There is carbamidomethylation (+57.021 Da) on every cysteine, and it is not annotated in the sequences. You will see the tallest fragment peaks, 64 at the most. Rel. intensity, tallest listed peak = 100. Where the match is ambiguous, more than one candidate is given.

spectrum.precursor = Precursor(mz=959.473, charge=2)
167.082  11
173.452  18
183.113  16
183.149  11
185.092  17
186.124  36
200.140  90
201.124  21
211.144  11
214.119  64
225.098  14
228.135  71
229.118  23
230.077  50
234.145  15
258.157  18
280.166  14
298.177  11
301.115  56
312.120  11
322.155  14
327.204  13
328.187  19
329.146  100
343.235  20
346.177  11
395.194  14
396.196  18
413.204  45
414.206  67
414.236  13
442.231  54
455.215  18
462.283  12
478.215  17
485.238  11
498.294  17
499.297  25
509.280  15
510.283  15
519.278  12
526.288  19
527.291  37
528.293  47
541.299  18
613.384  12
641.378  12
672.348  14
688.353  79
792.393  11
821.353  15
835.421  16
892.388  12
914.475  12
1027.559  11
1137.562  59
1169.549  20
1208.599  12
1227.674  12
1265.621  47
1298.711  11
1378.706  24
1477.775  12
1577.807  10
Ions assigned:
a2	200.140
b2	228.135
y2-CH4SO	258.157
y2	322.155
y5-CH4SO	672.348
y7-CH4SO	914.475
y8-CH4SO	1027.559
ID: INLENNELEIWIDM[Oxidation]R, low
Neutral mass: 1916.931 Da
Further peaks fit a co-eluting peptide: NVDIVIGAPFTCLSDAVK, 2+, precursor 960.00. Ions: b2 214.119, b3 329.146, b4 442.231, y5 519.278, b5 541.299, y7 792.393, y10 1137.562, y11 1208.599, y12 1265.621, y13 1378.706, y14 1477.775

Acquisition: The sample derives from Fusobacterium nucleatum subsp. nucleatum ATCC 23726. Experimental condition: strain: ATCC 23726; material: cells; genome: NZ_CP028109.1. Proteolysis was carried out with trypsin. The peptide ions were fragmented by HCD; the mass spectrometer was Orbitrap Fusion.